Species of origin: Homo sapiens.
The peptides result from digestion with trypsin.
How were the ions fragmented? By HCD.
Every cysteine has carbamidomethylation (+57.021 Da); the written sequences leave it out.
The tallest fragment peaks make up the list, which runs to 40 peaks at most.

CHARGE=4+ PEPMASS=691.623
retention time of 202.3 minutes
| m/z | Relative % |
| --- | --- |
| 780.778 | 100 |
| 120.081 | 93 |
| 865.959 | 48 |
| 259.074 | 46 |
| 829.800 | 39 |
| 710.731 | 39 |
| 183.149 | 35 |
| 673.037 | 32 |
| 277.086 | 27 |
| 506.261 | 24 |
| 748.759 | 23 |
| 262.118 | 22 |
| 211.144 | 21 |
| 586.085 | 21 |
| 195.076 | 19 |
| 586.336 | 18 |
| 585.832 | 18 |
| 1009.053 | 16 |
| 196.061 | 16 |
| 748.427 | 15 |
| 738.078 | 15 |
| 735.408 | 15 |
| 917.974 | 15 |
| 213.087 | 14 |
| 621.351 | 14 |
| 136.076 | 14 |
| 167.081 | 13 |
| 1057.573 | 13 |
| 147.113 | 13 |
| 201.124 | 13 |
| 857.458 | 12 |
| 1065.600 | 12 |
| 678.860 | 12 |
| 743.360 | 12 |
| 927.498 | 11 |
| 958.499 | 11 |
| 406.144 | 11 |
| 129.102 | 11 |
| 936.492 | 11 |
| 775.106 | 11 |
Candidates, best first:
* EM(ox)FPIIAQYGDVLVRNLRREAEK 90%
Explained intensity: 73%
Protein match: Cytochrome P450 3A5 (CYP3A5, P20815)
Protein positions: 144-166
Protein's organism: Homo sapiens
Observed mass: 2762.463 Da
Marked peaks: 147.11 (y1) | 586.34 (y9(2+)) | 1009.05 (y17(2+)) | 673.04 (y17(3+)) | 1065.60 (y18(2+)) | 710.73 (y18(3+)) | 748.43 (y19(3+)) | 780.78 (y20(3+)) | 585.83 (y20(4+)) | 829.80 (y21(3+)) | 277.09 (b2) | 129.10 (y1-H2O) | 213.09 (b2-CH4SO) | 259.07 (b2-H2O) | 406.14 (b3-H2O) | 865.96 (b15-H2O(2+)) | 1057.57 (b18-H2O(2+)) | 183.15 (internal PI-CO) | 211.14 (internal PI) | 120.08 (immonium F) | 136.08 (immonium Y) | 586.09 (y20(4+)+i) | 748.76 (y19(3+)+i)